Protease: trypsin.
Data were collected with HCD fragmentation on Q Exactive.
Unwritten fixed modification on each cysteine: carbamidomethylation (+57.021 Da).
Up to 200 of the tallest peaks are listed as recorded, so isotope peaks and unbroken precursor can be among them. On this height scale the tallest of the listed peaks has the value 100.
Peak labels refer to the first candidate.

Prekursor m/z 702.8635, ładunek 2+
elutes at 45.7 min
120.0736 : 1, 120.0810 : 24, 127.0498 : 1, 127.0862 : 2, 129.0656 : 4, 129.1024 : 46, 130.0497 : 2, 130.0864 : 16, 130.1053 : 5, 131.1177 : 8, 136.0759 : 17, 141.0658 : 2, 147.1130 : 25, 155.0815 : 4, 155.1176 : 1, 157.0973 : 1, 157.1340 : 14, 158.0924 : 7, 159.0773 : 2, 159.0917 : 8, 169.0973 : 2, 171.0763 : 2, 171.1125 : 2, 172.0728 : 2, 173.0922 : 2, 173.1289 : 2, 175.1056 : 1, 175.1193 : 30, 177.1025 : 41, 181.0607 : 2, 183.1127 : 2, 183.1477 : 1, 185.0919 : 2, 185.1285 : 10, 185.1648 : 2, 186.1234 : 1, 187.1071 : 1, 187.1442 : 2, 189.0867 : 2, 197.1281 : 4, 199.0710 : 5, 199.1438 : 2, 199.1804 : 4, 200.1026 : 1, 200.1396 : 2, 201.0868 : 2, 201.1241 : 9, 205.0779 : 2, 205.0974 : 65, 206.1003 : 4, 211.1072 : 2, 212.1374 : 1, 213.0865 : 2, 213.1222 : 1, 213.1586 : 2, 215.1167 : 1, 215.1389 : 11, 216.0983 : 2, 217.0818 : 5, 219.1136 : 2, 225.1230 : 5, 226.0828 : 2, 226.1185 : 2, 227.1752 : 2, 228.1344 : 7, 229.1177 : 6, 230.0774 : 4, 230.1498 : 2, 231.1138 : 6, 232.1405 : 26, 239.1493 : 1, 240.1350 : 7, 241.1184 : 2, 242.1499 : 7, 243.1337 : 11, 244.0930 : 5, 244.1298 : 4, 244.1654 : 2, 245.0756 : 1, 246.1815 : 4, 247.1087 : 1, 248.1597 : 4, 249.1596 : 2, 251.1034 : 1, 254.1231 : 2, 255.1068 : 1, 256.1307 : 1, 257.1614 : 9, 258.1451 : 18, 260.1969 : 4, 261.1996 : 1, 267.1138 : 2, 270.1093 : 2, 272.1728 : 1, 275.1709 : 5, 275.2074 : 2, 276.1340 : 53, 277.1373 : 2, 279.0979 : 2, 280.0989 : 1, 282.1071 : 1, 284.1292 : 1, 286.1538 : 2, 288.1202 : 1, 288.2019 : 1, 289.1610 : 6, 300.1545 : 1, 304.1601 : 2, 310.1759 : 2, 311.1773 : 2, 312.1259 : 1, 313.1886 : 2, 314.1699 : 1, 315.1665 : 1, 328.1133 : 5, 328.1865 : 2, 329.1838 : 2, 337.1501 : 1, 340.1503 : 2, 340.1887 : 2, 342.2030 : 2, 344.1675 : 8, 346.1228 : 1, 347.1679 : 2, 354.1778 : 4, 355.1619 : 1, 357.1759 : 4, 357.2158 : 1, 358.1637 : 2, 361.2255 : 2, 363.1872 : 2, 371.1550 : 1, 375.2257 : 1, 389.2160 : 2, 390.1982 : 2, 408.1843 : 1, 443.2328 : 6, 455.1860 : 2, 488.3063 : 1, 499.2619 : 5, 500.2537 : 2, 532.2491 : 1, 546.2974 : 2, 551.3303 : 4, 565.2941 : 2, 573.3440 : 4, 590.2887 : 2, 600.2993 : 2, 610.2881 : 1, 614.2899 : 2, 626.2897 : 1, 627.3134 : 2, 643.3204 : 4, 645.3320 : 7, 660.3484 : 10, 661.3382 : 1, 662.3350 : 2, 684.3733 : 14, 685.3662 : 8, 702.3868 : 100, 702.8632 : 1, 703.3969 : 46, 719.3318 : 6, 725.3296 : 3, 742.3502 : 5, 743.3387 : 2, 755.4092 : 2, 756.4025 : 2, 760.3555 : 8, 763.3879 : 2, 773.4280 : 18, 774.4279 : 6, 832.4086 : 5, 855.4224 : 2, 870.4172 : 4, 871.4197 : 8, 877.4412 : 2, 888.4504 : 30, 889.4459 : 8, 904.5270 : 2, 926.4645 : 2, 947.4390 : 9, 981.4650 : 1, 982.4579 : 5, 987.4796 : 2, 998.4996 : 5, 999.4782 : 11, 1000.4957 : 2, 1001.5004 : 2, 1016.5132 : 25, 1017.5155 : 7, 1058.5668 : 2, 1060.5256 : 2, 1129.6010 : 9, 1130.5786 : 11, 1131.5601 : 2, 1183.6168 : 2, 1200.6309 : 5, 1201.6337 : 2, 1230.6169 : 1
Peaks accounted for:
* 205.0974 = b_2
* 276.1340 = b_3
* 129.1024 = y_1-H2O
* 177.1025 = a_2
* 888.4504 = y_7
* 147.1130 = y_1
* 1016.5132 = y_8
* 120.0810 = F immonium
* 773.4280 = y_6
* 258.1451 = y_2-NH3
* 130.0864 = y_1-NH3
* 157.1340 = internal AL-CO
* 999.4782 = y_8-NH3
* 1130.5786 = b_10
* 185.1285 = internal AL
* 660.3484 = y_5
* 201.1241 = internal DI-CO
* 1129.6010 = y_9
* 257.1614 = y_2-H2O
* 889.4459 = y_7 13C
* 871.4197 = y_7-NH3
* 1017.5155 = y_8 13C
* 228.1344 = internal IN
* 242.1499 = internal LQ
* 774.4279 = y_6 13C
* 229.1177 = internal DI
* 275.1709 = y_2
* 130.1053 = y_1-H2O 13C
* 998.4996 = b_9-NH3
* 499.2619 = b_5-H2O
* 244.0930 = internal QD
* 1200.6309 = y_10
* 643.3204 = y_5-NH3
* 206.1003 = b_2 13C
* 357.1759 = internal LQD
* 277.1373 = b_3 13C
* 1183.6168 = y_10-NH3
* 216.0983 = internal QD-CO
* 756.4025 = y_6-NH3
* 546.2974 = y_4
* 614.2899 = b_6-H2O
* 390.1982 = y_3
* 389.2160 = b_4
* 313.1886 = internal ALQ
* 565.2941 = y_9^2
* 1201.6337 = y_10 13C
* 361.2255 = a_4
* 219.1136 = internal FA
* 200.1396 = internal IN-CO
* 755.4092 = y_6-H2O
* 500.2537 = b_5-NH3
* 702.8632 = parent^2
Likeliest peptide: GFALQDINRDQK - 0.99
Elemental formula: C60H97N19O20
Theoretical neutral mass: 1403.7157 Da
Precursor mass error: -2.3 ppm
Explained intensity: 48%
Bond coverage: 10 of 11
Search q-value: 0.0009
Measured neutral mass: 1403.712 Da